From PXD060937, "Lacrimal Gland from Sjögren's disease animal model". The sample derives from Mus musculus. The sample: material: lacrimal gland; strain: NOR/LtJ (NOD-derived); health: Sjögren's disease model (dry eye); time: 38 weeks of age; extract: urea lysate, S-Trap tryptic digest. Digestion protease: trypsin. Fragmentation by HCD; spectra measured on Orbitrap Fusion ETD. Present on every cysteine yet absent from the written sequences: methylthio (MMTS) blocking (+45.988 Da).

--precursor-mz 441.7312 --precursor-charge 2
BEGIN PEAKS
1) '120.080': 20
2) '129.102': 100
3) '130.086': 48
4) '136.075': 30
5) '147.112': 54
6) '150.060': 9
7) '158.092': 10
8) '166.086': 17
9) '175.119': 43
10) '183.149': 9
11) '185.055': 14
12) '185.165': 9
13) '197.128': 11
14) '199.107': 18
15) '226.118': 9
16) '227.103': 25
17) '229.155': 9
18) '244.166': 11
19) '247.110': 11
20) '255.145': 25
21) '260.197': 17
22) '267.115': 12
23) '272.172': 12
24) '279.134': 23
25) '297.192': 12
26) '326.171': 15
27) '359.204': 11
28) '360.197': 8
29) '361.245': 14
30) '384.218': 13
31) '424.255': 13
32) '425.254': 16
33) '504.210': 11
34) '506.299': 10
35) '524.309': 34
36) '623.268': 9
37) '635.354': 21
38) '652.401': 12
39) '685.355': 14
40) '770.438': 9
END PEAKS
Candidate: DDKYTLK
Assignment confidence: firm, 99%
PTMs: none | Molecular formula: C39H63N9O14 | Calculated mass: 881.4494 Da | Bond coverage: 6 of 6 | Source protein: Signal peptidase complex subunit 2 (Spcs2, Q9CYN2) | Residues: 167-173 | Peptide ends: one end was not made by the enzyme
Assignments:
BEGIN PEAKS
1) '120.080': 20 n/a
2) '129.102': 100 y1-H2O
3) '130.086': 48 y1-NH3
4) '136.075': 30 imm. Y
5) '147.112': 54 y1
6) '150.060': 9 n/a
7) '158.092': 10 n/a
8) '166.086': 17 n/a
9) '175.119': 43 n/a
10) '183.149': 9 n/a
11) '185.055': 14 n/a
12) '185.165': 9 n/a
13) '197.128': 11 n/a
14) '199.107': 18 n/a
15) '226.118': 9 n/a
16) '227.103': 25 n/a
17) '229.155': 9 n/a
18) '244.166': 11 n/a
19) '247.110': 11 n/a
20) '255.145': 25 n/a
21) '260.197': 17 y2
22) '267.115': 12 n/a
23) '272.172': 12 n/a
24) '279.134': 23 n/a
25) '297.192': 12 n/a
26) '326.171': 15 n/a
27) '359.204': 11 n/a
28) '360.197': 8 n/a
29) '361.245': 14 y3
30) '384.218': 13 y6(2+)
31) '424.255': 13 n/a
32) '425.254': 16 n/a
33) '504.210': 11 b4-H2O
34) '506.299': 10 y4-H2O
35) '524.309': 34 y4
36) '623.268': 9 b5
37) '635.354': 21 n/a
38) '652.401': 12 y5
39) '685.355': 14 n/a
40) '770.438': 9 n/a
END PEAKS